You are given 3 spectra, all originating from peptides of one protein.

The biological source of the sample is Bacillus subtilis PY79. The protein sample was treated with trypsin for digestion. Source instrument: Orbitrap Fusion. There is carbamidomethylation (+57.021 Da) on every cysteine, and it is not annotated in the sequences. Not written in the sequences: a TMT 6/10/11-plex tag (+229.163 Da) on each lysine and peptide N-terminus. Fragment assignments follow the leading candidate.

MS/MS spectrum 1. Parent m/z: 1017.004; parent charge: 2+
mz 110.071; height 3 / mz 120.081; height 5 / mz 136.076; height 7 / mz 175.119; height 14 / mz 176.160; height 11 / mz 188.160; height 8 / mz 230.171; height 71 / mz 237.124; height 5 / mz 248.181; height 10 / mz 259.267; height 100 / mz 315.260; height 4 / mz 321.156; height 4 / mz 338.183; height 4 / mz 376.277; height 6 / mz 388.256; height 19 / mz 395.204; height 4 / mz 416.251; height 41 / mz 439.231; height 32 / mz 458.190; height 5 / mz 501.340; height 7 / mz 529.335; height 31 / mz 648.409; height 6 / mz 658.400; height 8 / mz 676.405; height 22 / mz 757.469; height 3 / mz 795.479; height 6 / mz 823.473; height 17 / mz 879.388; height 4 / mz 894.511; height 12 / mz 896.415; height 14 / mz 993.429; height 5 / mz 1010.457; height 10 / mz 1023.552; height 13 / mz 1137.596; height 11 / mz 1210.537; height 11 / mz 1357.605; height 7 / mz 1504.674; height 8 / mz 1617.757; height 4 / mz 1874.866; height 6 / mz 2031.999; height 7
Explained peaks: y1 +R (175.119), y2 +Y (338.183), y3 +T (439.231), y8 (896.415), y9 +N (1010.457), y11 +AE (1210.537), y12 +F (1357.605), y13 +F (1504.674), y14 +L (1617.757), b1 +W (416.251), b2 +L (529.335), b3 +F (676.405), b4 +F (823.473), b5 +A (894.511), b6 +E (1023.552), b7 +N (1137.596), y2-17 (321.156), y8-17 (879.388), y9-17 (993.429), b3-18 (658.400), a1 (388.256), a2 (501.340), a3 (648.409), a4 (795.479), internal PSSAD (458.190), imm. F (120.081), imm. Y (136.076), cleaved tag (230.171)
Peptide call: WLFFAENPSSADTYR (secure, 99%)

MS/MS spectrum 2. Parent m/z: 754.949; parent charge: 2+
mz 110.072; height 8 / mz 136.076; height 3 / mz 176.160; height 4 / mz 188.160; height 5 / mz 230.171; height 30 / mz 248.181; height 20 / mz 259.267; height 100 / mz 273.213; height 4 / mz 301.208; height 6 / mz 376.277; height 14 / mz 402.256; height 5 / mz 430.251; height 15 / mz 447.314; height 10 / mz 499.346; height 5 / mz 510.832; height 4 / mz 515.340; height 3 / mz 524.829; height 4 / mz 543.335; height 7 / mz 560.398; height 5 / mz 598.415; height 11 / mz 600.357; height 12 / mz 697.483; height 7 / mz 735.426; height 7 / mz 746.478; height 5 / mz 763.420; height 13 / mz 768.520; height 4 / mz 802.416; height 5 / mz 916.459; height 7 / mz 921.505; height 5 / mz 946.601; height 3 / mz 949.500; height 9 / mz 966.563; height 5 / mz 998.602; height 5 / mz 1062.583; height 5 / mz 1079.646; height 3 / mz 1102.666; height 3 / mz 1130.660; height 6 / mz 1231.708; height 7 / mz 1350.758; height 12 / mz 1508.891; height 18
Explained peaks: y1 +K (376.277), y2 +A (447.314), y3 +I (560.398), y4 +W (746.478), y6 +GY (966.563), y7 +I (1079.646), b1 +A (301.208), b2 +E (430.251), b3 +I (543.335), b4 +G (600.357), b5 +Y (763.420), b6 +W (949.500), b7 +I (1062.583), a1 (273.213), a2 (402.256), a3 (515.340), a5 (735.426), a6 (921.505), parent (1508.891), imm. Y (136.076), cleaved tag (230.171)
Peptide call: AEIGYWIAK (secure, 99%)

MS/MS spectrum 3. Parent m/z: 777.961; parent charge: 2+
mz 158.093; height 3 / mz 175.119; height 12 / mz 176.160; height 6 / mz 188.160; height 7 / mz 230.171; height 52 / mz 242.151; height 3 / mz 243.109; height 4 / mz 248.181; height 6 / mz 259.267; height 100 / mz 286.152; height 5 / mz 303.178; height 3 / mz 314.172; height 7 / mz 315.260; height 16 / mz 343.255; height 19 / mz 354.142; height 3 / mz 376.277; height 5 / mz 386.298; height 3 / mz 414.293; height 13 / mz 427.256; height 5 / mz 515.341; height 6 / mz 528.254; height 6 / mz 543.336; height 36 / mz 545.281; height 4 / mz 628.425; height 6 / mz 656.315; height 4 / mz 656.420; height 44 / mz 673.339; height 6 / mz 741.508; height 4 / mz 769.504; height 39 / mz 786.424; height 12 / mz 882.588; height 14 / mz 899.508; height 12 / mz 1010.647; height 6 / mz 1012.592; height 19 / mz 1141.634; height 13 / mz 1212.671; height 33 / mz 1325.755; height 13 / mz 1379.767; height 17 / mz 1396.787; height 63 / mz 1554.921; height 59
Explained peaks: y1 +R (175.119), y2 +Q (303.178), y4 +NQ (545.281), y5 +Q (673.339), y6 +I (786.424), y7 +I (899.508), y8 +L (1012.592), y9 +E (1141.634), y10 +A (1212.671), b1 +L (343.255), b2 +A (414.293), b3 +E (543.336), b4 +L (656.420), b5 +I (769.504), b6 +I (882.588), b7 +Q (1010.647), y1-17 (158.093), y2-17 (286.152), y4-17 (528.254), y5-17 (656.315), a1 (315.260), a2 (386.298), a3 (515.341), a4 (628.425), a5 (741.508), parent (1554.921), internal IQ (242.151), internal QN (243.109), internal AEL (314.172), internal AELI (427.256), cleaved tag (230.171)
Peptide call: LAELIIQNQQR (secure, 99%)

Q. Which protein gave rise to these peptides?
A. Putative ribosomal N-acetyltransferase YdaF (ydaF, P96579).

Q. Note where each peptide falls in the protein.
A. LAELIIQNQQR (23-33), WLFFAENPSSADTYR (37-51), AEIGYWIAK (94-102).

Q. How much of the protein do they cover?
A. The peptides cover 35 of the 183 residues, i.e. 19%.